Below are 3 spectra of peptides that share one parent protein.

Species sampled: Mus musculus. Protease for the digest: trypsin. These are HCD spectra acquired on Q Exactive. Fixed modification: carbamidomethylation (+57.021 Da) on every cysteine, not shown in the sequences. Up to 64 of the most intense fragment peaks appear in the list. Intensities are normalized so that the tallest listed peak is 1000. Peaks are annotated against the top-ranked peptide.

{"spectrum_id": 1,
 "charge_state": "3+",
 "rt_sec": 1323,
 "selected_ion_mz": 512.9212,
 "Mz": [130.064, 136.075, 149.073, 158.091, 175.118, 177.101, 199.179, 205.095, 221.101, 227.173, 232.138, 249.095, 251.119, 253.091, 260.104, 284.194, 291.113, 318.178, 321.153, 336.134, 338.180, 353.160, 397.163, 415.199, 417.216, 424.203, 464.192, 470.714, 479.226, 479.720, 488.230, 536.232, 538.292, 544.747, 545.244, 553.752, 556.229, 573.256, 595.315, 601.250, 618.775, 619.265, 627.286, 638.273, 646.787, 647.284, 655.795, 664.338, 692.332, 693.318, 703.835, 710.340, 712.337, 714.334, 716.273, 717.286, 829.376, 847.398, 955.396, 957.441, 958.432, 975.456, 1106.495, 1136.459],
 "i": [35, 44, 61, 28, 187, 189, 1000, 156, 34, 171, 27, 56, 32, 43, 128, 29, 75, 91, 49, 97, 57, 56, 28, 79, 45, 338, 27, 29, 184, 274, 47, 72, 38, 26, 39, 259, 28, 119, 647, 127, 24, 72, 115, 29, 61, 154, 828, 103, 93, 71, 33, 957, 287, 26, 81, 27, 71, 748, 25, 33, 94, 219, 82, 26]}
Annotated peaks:
199.179,a2
710.340,y6
655.795,y11²⁺
847.398,y7
595.315,y5
424.203,y7²⁺
712.337,y12²⁺
479.720,y8-NH3²⁺
553.752,y9²⁺
975.456,y8
177.101,GF-CO internal
175.118,y1
479.226,y8-H2O²⁺
227.173,b2
205.095,GF internal
647.284,y11-NH3²⁺
260.104,MQ internal
627.286,y10²⁺
336.134,GFM internal
958.432,y8-NH3
692.332,y6-H2O
318.178,LGF internal
1106.495,y9
415.199,y7-H2O²⁺
693.318,y6-NH3
646.787,y11-H2O²⁺
338.180,y2
321.153,y2-NH3
488.230,y8²⁺
136.075,imm Y
253.091,HN[+0.9840] internal
538.292,y4
957.441,y8-H2O
284.194,b3
158.091,y1-NH3
397.163,MQH internal
464.192,GFMQ internal
544.747,y9-H2O²⁺
618.775,y10-NH3²⁺
Putative peptide: LLGFMQHN[+0.9840]GSLYR [99%]

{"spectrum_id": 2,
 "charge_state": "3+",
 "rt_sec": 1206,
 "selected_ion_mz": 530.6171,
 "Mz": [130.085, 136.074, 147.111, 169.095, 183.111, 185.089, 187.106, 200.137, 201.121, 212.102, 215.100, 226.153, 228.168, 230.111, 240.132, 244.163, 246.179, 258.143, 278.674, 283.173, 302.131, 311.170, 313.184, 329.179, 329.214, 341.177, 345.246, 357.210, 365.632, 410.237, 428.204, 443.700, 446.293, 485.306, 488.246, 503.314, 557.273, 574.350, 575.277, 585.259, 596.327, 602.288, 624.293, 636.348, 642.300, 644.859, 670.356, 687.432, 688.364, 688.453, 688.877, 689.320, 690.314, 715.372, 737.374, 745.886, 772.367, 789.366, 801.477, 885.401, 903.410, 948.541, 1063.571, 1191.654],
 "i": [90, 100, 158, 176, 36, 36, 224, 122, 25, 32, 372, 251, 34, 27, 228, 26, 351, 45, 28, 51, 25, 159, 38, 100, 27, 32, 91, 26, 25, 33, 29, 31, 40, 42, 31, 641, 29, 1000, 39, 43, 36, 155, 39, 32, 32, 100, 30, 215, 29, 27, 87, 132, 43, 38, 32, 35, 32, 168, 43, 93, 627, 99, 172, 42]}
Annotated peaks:
574.350,y6
503.314,y5
903.410,b8
215.100,b2
246.179,y2
226.153,PK internal
240.132,GTV-H2O internal
187.106,a2
687.432,y7
1063.571,y10
789.366,b7
147.111,y1
602.288,PKN[+0.9840]FN internal
644.859,y12²⁺
329.179,AGTV internal
948.541,y9
885.401,b8-H2O
345.246,y3
130.085,y1-NH3
258.143,GTV internal
801.477,y8
485.306,y5-H2O
1191.654,y11
446.293,y4
624.293,b6-H2O
313.184,SPK internal
715.372,PKN[+0.9840]FNI internal
185.089,SP internal
183.111,TV-H2O internal
745.886,y14²⁺
228.168,y2-H2O
212.102,AGT-H2O internal
642.300,b6
341.177,PKN[+0.9840] internal
737.374,y14-NH3²⁺
636.348,y12-NH3²⁺
443.700,b8-NH3²⁺
488.246,PKN[+0.9840]F internal
278.674,y6-H2O²⁺
230.111,AGT internal
357.210,GTVV internal
302.131,b3
201.121,TV internal
Putative peptide: VDSPKN[+0.9840]FNIAGTVVK [99%]

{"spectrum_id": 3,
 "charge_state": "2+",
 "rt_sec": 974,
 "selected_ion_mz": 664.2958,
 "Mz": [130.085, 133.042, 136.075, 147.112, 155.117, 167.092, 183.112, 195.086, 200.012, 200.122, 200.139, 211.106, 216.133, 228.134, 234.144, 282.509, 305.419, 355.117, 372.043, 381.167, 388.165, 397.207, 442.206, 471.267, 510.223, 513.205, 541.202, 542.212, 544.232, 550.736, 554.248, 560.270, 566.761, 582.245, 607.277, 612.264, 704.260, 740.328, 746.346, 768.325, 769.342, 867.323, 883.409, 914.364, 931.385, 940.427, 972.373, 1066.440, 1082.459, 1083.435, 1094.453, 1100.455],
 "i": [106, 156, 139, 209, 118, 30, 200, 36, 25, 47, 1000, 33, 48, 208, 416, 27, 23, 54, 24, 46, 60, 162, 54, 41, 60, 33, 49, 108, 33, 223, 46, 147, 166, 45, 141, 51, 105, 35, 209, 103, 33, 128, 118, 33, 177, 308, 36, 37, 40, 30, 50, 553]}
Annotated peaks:
200.139,a2
1100.455,y8
234.144,y2
940.427,y7
550.736,y8²⁺
746.346,y5
147.112,y1
228.134,b2
931.385,b7
397.207,y3
133.042,imm C(cam)
560.270,y4
607.277,y9²⁺
136.075,imm Y
883.409,y6
130.085,y1-NH3
768.325,b6
388.165,b3
442.206,y6²⁺
355.117,CGH internal
1094.453,b8
216.133,y2-H2O
554.248,a5
381.167,GHW internal
582.245,b5
1082.459,y8-H2O
195.086,GH internal
740.328,a6
914.364,b7-NH3
544.232,GHWY internal
211.106,b2-NH3
1083.435,y8-NH3
167.092,GH-CO internal
Putative peptide: NLCGHWYYSK [99%]

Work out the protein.
ADAMTS-like protein 2 (Adamtsl2, Q7TSK7).

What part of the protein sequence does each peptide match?
VDSPKNFNIAGTVVK (271-285), LLGFMQHNGSLYR (367-379), NLCGHWYYSK (937-946).

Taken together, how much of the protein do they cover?
Residues covered: 38; residues in the protein: 957; coverage: 4%.